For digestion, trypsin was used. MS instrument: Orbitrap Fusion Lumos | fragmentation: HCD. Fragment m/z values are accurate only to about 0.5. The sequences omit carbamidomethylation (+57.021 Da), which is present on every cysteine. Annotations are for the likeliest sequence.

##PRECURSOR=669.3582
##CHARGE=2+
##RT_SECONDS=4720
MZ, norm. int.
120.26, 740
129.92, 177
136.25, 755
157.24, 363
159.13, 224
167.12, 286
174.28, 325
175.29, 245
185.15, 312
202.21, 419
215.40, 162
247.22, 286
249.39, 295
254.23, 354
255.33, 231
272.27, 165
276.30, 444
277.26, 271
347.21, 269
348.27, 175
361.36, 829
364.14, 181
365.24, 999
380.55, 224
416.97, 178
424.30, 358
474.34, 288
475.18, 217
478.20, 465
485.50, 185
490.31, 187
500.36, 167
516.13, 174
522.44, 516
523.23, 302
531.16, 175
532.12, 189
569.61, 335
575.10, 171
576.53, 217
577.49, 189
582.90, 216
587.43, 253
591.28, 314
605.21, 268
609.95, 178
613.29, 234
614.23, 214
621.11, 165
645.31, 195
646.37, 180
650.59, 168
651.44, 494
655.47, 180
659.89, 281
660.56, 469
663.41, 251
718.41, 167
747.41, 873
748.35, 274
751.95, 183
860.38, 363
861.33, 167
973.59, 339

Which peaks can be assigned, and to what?
361.36 y2+ +WR
474.34 y3+ +L
587.43 y4+ +L
747.41 y5+ +C
860.38 y6+ +L
973.59 y7+ +L
202.21 b2+ +NS
365.24 b3+ +Y
478.20 b4+ +L
591.28 b5+ +L
157.24 y1-H2O+
185.15 b2-NH3+
347.21 b3-H2O+
174.28 a2+
660.56 precursor-H2O++
136.25 Y immonium
159.13 W immonium
748.35 y5+ M+1
861.33 y6+ M+1

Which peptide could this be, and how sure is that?
NSYLLCLLWR
Probability correct: 0.99

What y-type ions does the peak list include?
y2, y3, y4, y5, y6 and y7.

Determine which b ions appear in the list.
b2, b3, b4 and b5.

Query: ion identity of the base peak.
The peak at m/z 365.24 is the ion b3+, which here means the first 3 residues (NSY), charge 1+.